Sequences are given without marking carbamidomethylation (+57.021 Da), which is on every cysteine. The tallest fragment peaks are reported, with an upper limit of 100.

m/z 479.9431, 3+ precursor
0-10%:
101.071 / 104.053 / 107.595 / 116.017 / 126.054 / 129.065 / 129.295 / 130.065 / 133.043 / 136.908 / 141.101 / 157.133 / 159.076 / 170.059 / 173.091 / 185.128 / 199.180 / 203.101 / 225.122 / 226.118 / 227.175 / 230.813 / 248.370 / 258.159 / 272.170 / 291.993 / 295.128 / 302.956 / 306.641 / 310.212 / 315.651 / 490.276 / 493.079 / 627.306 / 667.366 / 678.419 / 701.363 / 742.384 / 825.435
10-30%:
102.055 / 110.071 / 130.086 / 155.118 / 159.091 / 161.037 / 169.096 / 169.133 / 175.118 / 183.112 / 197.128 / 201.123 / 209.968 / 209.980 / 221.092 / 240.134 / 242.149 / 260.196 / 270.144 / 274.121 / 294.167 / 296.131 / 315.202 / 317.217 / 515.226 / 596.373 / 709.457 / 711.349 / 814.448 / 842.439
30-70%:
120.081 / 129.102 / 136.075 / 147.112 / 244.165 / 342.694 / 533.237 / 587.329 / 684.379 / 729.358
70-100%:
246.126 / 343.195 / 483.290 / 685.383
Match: KMDGTPVIIPAAPK, confident
Modifications: none
Theoretical neutral mass: 1436.8061 Da
Error: +0.9 ppm
Explained intensity: 36%
Bonds covered: 8 of 13
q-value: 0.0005
Source protein: Titin-like (LOC116304391, A0A6P8ISM0)
Position in protein: 1506-1519
Observed mass: 1436.807 Da
Termini: one end was not made by the enzyme
Peak labels:
| m/z | ion |
|---|---|
| 147.112 | y1+ |
| 244.165 | y2+ |
| 315.202 | y3+ |
| 483.290 | y5+ |
| 242.149 | y5++ |
| 596.373 | y6+ |
| 709.457 | y7+ |
| 533.237 | b5+ |
| 315.651 | b6++ |
| 729.358 | b7+ |
| 842.439 | b8+ |
| 129.102 | y1-H2O+ |
| 130.086 | y1-NH3+ |
| 515.226 | b5-H2O+ |
| 306.641 | b6-H2O++ |
| 711.349 | b7-H2O+ |
| 701.363 | a7+ |
| 814.448 | a8+ |
| 240.134 | int PAA |
| 310.212 | int PVI |
| 104.053 | Imm-M |

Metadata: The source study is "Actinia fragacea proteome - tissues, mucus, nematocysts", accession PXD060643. The sample was taken from Actinia fragacea. Experimental condition: extract: SDT buffer protein extract, trypsin digest. Digestion: trypsin. Which instrument? Q Exactive HF.